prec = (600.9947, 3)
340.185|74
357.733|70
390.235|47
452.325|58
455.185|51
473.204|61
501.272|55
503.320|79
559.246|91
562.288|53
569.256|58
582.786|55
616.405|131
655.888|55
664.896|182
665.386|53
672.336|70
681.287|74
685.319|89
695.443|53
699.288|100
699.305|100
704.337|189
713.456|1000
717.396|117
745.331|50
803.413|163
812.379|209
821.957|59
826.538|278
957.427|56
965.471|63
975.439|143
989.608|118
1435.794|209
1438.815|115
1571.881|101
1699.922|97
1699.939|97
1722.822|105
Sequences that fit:
- TGADQPELYLPLLKDK: near certain
PTMs: none | Formula: C82H133N19O26 | Theoretical neutral mass: 1799.9669 Da | Share of listed intensity explained: 65% | Protein match: DUF1343 domain-containing protein (D1632_07455, A0A3M7LBT8) | Location: 36-51 | Taxon: Chryseobacterium nematophagum | Precursor neutral mass: 1799.962 Da | Stretches of unproven order: D4-Q5, P6-E7, K14-K16
Peak identities: {"y3": 390.24, "y4": 503.32, "y5": 616.41, "y6": 713.46, "y7": 826.54, "y8": 989.61, "y11++": 664.90, "y13": 1571.88, "y14++": 821.96, "y15": 1699.92, "b5": 473.20, "b7": 699.29, "b8": 812.38, "b9": 975.44, "y6-H2O": 695.44, "y11-H2O++": 655.89, "y12-H2O": 1438.82, "b5-H2O": 455.19, "b7-H2O": 681.29, "b9-H2O": 957.43, "internal-PEL": 340.19, "internal-PLLK": 452.33}

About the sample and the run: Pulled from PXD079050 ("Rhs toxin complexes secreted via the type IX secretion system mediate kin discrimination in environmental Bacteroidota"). Origin (species): Chryseobacterium nematophagum. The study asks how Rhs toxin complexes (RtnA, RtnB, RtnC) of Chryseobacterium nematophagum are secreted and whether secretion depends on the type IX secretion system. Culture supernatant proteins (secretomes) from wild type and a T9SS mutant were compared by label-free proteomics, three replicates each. Recorded for this sample: material: culture supernatant (secreted proteins); time: overnight culture; extract: TCA precipitation. Proteins were subjected to digestion with trypsin. For these measurements the instrument was timsTOF HT.